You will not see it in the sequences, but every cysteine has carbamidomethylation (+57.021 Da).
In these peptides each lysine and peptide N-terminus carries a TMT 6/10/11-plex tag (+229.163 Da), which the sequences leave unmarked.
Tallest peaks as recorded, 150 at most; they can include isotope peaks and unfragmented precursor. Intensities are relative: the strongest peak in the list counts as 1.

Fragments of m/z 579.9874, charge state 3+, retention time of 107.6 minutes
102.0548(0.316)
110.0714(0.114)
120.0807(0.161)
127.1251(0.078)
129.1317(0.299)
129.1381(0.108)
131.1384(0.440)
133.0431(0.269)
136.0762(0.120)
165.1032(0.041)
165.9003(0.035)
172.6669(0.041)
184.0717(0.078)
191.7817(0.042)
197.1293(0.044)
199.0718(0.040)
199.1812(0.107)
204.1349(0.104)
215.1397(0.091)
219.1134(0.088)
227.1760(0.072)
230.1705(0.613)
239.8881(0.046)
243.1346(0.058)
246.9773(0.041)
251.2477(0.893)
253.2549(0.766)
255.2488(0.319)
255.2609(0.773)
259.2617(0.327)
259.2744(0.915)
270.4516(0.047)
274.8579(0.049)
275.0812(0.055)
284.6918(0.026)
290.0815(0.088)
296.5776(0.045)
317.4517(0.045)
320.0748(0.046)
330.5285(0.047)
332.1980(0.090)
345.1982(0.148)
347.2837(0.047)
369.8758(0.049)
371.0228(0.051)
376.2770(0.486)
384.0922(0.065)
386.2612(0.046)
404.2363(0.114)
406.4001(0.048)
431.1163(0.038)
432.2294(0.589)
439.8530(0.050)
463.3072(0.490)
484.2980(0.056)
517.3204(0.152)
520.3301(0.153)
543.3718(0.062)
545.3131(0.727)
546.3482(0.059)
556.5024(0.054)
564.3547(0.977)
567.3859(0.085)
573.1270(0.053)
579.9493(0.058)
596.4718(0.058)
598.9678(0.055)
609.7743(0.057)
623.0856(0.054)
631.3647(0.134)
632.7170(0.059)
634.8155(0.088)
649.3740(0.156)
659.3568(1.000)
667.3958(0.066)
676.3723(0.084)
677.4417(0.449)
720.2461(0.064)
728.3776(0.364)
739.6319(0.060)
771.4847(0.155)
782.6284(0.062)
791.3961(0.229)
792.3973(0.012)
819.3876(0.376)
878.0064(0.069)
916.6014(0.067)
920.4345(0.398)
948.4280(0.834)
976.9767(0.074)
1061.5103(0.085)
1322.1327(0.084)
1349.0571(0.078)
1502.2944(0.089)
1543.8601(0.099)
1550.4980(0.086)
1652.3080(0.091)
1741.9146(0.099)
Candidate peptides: {"DSLNCEIITSK": "almost certain"}
Elemental formula: C68[13C]8H130N16[15N]2O25S | Theoretical neutral mass: 1736.9384 Da | Error: +1.1 ppm | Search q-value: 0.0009 | Protein: Adenylyl cyclase-associated protein (MGAL_10B040903, A0A8B6D2D4) | Position in protein: 337-347 | Organism: Mytilus galloprovincialis | Neutral mass: 1736.940 Da | Order taken from the database: none
Ions assigned: 376.2770 -> y1, 463.3072 -> y2, 564.3547 -> y3, 677.4417 -> y4, 345.1982 -> b1, 432.2294 -> b2, 545.3131 -> b3, 659.3568 -> b4, 819.3876 -> b5, 948.4280 -> b6, 1061.5103 -> b7, 546.3482 -> y3-H2O, 404.2363 -> a2, 517.3204 -> a3, 631.3647 -> a4, 791.3961 -> a5, 920.4345 -> a6, 102.0548 -> Imm-E, 133.0431 -> Imm-C(cam), 230.1705 -> intact tag, 127.1251 -> tag reporter, 129.1317 -> tag reporter, 129.1381 -> tag reporter, 131.1384 -> tag reporter, 792.3973 -> a5 isotope

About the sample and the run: The origin of the sample is Mytilus galloprovincialis. Recorded for this sample: run type: fraction series; material: hemocytes; tmt mix: 5 control and 5 Vibrio splendidus infected pools; fraction: high pH fraction 4. For digestion, trypsin was used. The peptides were measured on LTQ Orbitrap Elite.